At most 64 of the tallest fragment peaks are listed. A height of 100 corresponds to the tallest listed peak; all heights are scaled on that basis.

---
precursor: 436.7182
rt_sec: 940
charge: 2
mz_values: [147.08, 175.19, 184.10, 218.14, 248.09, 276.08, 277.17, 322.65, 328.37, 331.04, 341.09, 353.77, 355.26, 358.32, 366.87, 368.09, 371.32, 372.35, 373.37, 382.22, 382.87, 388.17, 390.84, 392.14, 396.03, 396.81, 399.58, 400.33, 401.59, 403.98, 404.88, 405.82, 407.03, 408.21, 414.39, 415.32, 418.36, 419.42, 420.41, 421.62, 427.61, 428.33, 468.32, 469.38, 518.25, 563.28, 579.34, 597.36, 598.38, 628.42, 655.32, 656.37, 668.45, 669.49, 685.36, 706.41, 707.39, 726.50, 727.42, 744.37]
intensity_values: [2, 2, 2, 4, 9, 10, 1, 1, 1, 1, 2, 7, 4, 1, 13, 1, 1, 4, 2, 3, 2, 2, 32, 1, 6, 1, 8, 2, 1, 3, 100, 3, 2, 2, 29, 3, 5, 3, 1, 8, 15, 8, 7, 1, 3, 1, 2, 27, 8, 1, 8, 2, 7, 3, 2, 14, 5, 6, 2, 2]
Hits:
#1 [+57.0215]-M[+15.9949]AELHAK [very likely]
Modifications: carbamidomethylation on the N-terminus and oxidation on M1
Error: -0.4 ppm
Matched intensity: 29%
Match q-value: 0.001
Measured neutral mass: 871.422 Da
Order not shown by the fragments: none
Labelled peaks:
218.14,y2
248.09,a2
276.08,b2
355.26,y3
427.61,p-H2O++
468.32,y4
469.38,y4 isotope
518.25,b4
579.34,y5-H2O
597.36,y5
598.38,y5 isotope
655.32,b5
656.37,b5 isotope
668.45,y6
669.49,y6 isotope
726.50,b6
727.42,b6 isotope

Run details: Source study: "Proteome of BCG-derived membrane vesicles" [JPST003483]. Sample origin: Mycobacterium tuberculosis variant bovis BCG. Recorded for this sample: strain: BCG; material: membrane vesicles; extract: SDS-PAGE in-gel tryptic digest. The protease used was trypsin. Instrument of acquisition: LTQ Orbitrap Velos Pro. MS2 resolution: low (0.5 m/z tolerance).